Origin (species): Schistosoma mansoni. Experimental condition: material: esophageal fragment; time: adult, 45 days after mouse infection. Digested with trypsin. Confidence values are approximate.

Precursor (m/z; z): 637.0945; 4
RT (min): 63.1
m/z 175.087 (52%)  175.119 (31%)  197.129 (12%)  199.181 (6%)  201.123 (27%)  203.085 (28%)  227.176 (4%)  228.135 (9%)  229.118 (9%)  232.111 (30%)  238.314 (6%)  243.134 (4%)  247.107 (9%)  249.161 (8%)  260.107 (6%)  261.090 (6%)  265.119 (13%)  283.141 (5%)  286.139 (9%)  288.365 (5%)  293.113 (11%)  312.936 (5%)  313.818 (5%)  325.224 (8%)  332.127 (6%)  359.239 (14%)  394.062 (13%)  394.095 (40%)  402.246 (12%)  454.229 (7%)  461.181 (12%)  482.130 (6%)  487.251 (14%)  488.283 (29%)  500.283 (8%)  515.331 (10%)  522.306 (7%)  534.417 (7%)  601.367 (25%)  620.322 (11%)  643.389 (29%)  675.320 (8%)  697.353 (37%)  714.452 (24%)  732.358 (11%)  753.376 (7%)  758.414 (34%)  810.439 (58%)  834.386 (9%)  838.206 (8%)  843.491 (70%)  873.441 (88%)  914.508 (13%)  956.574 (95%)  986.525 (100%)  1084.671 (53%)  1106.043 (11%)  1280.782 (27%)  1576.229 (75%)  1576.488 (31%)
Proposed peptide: AMEYLDKTPSEPVKLELIEALR
Confidence: secure, 99%
PTMs: none
Elemental formula: C114H189N27O36S
Error: -0.8 ppm
Explained intensity: 36%
Source protein: Proteasome regulatory subunit-related (G4LX66)
Location: 101-122
Organism: Schistosoma mansoni
Identified fragments: 175.087 a(2); 175.119 y(1); 203.085 b(2); 286.139 internal TPS; 325.224 internal PVK; 332.127 b(3); 359.239 y(3); 488.283 y(4); 601.367 y(5); 714.452 y(6); 843.491 y(7); 956.574 y(8); 1084.671 y(9); 1280.782 y(11)